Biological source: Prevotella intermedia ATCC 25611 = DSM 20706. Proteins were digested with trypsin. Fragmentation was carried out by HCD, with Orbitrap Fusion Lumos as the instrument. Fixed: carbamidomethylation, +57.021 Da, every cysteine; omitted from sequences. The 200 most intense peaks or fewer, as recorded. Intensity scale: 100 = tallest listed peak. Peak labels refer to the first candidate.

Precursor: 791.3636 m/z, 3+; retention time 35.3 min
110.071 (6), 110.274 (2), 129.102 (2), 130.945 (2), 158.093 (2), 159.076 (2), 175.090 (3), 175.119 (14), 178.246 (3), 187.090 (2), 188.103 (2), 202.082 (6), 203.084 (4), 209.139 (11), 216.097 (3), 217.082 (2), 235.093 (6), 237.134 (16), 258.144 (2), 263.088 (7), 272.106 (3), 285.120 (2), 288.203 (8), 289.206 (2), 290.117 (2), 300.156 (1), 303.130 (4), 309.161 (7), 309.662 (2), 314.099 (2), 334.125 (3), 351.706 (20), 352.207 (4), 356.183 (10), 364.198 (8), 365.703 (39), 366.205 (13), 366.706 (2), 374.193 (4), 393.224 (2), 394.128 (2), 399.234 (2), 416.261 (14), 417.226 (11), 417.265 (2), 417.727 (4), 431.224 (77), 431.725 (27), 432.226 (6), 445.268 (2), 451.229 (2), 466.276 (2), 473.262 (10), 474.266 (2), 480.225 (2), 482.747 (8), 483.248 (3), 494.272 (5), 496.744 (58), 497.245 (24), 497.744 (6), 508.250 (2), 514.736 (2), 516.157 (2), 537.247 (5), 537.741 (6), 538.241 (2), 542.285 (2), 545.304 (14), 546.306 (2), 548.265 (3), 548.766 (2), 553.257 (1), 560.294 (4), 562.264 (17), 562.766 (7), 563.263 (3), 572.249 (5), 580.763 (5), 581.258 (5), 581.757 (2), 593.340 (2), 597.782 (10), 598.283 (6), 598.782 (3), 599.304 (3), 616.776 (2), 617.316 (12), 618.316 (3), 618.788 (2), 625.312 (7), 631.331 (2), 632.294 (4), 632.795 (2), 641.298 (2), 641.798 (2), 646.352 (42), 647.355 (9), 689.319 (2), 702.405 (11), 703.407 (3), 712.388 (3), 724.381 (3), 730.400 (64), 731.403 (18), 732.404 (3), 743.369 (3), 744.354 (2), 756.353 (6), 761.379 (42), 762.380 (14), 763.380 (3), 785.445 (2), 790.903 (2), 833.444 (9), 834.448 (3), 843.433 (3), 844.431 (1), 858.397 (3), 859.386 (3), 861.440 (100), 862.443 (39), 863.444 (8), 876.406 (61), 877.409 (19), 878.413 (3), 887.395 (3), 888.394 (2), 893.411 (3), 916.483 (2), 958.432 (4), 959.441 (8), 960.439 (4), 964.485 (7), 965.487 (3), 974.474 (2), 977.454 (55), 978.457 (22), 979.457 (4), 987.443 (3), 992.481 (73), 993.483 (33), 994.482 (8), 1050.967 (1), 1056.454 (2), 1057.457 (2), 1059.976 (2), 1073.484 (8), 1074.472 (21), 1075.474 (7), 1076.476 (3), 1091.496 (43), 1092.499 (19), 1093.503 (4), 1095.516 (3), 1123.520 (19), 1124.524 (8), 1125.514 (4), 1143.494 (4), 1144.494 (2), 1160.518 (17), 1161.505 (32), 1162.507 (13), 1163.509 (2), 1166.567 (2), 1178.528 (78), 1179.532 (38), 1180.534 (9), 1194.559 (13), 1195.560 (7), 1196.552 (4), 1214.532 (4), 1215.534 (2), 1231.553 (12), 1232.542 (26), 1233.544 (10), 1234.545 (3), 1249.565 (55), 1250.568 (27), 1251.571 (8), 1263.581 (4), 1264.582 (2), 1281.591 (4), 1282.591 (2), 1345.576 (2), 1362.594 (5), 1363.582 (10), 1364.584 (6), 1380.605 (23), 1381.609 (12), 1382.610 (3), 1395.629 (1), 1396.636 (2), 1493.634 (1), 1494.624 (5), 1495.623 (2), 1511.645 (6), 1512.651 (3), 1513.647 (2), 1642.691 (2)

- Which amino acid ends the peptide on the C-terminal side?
  Arginine [R].

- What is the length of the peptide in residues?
  Residue count: 21.

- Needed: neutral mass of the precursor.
  First m/z − 1.00728, then × 3: 2371.069 Da.

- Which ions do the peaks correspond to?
  175.119 is y1+; 288.203 is y2+; 416.261 is y3+; 545.304 is y4+; 646.352 is y5+; 761.379 is y6+; 876.406 is y7+; 977.454 is y8+; 1091.496 is y9+; 1178.528 is y10+; 1249.565 is y11+; 1380.605 is y12+; 1511.645 is y13+; 1642.691 is y14+; 237.134 is b2+; 374.193 is b3+; 473.262 is b4+; 560.294 is b5+; 617.316 is b6+; 309.161 is b6++; 730.400 is b7+; 365.703 is b7++; 861.440 is b8+; 431.224 is b8++; 992.481 is b9+; 496.744 is b9++; 1123.520 is b10+; 562.264 is b10++; 1194.559 is b11+; 597.782 is b11++; 1281.591 is b12+; 641.298 is b12++; 1395.629 is b13+; 158.093 is y1-NH3+; 399.234 is y3-NH3+; 743.369 is y6-H2O+; 744.354 is y6-NH3+; 858.397 is y7-H2O+; 859.386 is y7-NH3+; 959.441 is y8-H2O+; 480.225 is y8-H2O++; 1073.484 is y9-H2O+; 1074.472 is y9-NH3+; 537.247 is y9-H2O++; 537.741 is y9-NH3++; 1160.518 is y10-H2O+; 1161.505 is y10-NH3+; 580.763 is y10-H2O++; 1231.553 is y11-H2O+; 1232.542 is y11-NH3+; 616.776 is y11-NH3++; 1362.594 is y12-H2O+; 1363.582 is y12-NH3+; 1493.634 is y13-H2O+; 1494.624 is y13-NH3+; 1059.976 is y19-NH3++; 356.183 is b3-H2O+; 542.285 is b5-H2O+; 599.304 is b6-H2O+; 300.156 is b6-H2O++; 712.388 is b7-H2O+; 843.433 is b8-H2O+; 974.474 is b9-H2O+; 553.257 is b10-H2O++; 1263.581 is b12-H2O+; 632.294 is b12-H2O++; 689.319 is b13-H2O++; 209.139 is a2+; 445.268 is a4+; 702.405 is a7+; 833.444 is a8+; 964.485 is a9+; 1166.567 is a11+; 159.076 is AS internal; 175.090 is MA-CO internal; 188.103 is NT-CO internal; 202.082 is SN internal; 203.084 is MA internal; 216.097 is NT internal; 217.082 is TD internal; 235.093 is MM-CO internal; 258.144 is SGL internal; 263.088 is MM internal; 272.106 is MAS-H2O internal; 285.120 is SNT-H2O internal; 290.117 is MAS internal; 303.130 is SNT internal; 334.125 is MMA internal; 394.128 is MMM internal; 110.071 is immonium H; 289.206 is y2+ 13C; 309.662 is b6++ 13C; 366.205 is b7++ 13C; 366.706 is b7++ 13C2; 417.265 is y3+ 13C; 431.725 is b8++ 13C; 432.226 is b8++ 13C2; 474.266 is b4+ 13C; 497.245 is b9++ 13C; 497.744 is b9++ 13C2; 538.241 is y9-NH3++ 13C; 546.306 is y4+ 13C; 562.766 is b10++ 13C; 563.263 is b10++ 13C2; 598.283 is b11++ 13C; 598.782 is b11++ 13C2; 618.316 is b6+ 13C; 632.795 is b12-H2O++ 13C; 641.798 is b12++ 13C; 647.355 is y5+ 13C; 703.407 is a7+ 13C; 731.403 is b7+ 13C; 732.404 is b7+ 13C2; 762.380 is y6+ 13C; 763.380 is y6+ 13C2; 834.448 is a8+ 13C; 844.431 is b8-H2O+ 13C; 862.443 is b8+ 13C; 863.444 is b8+ 13C2; 877.409 is y7+ 13C; 878.413 is y7+ 13C2; 960.439 is y8-H2O+ 13C; 965.487 is a9+ 13C; 978.457 is y8+ 13C; 979.457 is y8+ 13C2; 993.483 is b9+ 13C; 994.482 is b9+ 13C2; 1075.474 is y9-NH3+ 13C; 1076.476 is y9-NH3+ 13C2; 1092.499 is y9+ 13C; 1093.503 is y9+ 13C2; 1124.524 is b10+ 13C; 1162.507 is y10-NH3+ 13C; 1163.509 is y10-NH3+ 13C2; 1179.532 is y10+ 13C; 1180.534 is y10+ 13C2; 1195.560 is b11+ 13C; 1233.544 is y11-NH3+ 13C; 1234.545 is y11-NH3+ 13C2; 1250.568 is y11+ 13C; 1251.571 is y11+ 13C2; 1264.582 is b12-H2O+ 13C; 1282.591 is b12+ 13C; 1364.584 is y12-NH3+ 13C; 1381.609 is y12+ 13C; 1382.610 is y12+ 13C2; 1396.636 is b13+ 13C; 1495.623 is y13-NH3+ 13C; 1512.651 is y13+ 13C; 1513.647 is y13+ 13C2

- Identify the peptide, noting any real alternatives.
  HVHVSGLMMMASNTDDTEQIR (confident, 99%)

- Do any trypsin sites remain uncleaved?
  None were missed.

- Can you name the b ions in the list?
  b2, b3, b4, b5, b6, b7, b8, b9, b10, b11, b12 and b13.